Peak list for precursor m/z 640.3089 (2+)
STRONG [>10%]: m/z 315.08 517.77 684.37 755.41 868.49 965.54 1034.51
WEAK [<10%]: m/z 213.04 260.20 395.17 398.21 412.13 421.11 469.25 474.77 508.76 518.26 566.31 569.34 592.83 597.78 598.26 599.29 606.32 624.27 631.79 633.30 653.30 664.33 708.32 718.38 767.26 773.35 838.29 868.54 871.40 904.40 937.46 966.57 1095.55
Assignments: 569.34 [y5] | 684.37 [y6 +D] | 755.41 [y7 +A] | 868.49 [y8 +L] | 965.54 [y9 +P] | 315.08 [b2 +AY[Phospho]] | 412.13 [b3 +P] | 631.79 [p-NH3 2+] | 395.17 [internal ADAH]
Sequence: AY[Phospho]PLADAHLTK (confidence 99%)
Mods: phosphorylation on Y2; Error: +1.8 ppm; Share of listed intensity explained: 52%; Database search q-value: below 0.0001; Protein match: NHP2-like protein 1 (SNU13, P55769); Position in protein: 10-20; Taxon: Homo sapiens; Neutral mass: 1278.603 Da; Order not fixed by the main ion series: A1-Y2, A7-K11

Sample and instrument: Sample species: Homo sapiens. Recorded for this sample: strain: HEK293T; material: cell lysate; extract: TiO2 phosphopeptide enrichment. The sample was digested using trypsin.